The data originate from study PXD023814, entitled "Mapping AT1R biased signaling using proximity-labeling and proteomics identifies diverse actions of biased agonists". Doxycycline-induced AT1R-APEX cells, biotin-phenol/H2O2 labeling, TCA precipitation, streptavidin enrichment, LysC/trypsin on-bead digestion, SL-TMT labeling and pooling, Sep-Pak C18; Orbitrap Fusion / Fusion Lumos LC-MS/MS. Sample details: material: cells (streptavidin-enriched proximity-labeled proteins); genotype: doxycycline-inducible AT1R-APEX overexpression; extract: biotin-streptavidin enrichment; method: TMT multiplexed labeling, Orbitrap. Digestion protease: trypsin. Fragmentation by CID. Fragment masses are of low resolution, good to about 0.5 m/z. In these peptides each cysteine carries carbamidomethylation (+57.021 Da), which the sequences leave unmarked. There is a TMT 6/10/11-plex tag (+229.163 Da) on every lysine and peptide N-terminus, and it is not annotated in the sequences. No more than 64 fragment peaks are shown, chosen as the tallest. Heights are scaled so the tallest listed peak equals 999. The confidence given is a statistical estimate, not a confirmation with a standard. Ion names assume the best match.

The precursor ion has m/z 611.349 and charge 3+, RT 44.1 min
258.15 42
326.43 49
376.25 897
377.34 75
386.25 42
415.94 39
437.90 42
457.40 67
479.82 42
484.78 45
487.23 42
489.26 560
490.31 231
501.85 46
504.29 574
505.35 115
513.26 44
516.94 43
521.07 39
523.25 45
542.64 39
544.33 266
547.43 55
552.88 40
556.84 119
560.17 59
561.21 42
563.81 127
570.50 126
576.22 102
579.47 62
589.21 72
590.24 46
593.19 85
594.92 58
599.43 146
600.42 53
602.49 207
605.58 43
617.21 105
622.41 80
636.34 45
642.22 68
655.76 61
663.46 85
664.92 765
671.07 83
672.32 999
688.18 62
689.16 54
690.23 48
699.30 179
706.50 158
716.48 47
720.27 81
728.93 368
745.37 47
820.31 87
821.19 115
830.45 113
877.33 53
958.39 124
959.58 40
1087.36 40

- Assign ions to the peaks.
  376.25 y1, 504.29 y2, 617.21 y3, 745.37 y4, 437.90 y5^2+, 501.85 y6^2+, 457.40 b2, 570.50 b3, 699.30 b4, 830.45 b5, 415.94 b5^2+, 958.39 b6, 479.82 b6^2+, 544.33 b7^2+, 664.92 b9^2+, 728.93 b10^2+, 487.23 y2-17, 599.43 b8-18^2+ or y3-18, 377.34 y1 isotope, 505.35 y2 isotope, 959.58 b6 isotope

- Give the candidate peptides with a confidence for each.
  QVLEMQEQLQK
Reliability: secure

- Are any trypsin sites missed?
  No site was missed.

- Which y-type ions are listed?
  y1, y2, y3, y4, y5 and y6.

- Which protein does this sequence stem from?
  V-type proton ATPase 116 kDa subunit a 2 (ATP6V0A2, Q9Y487), residues 93 to 103.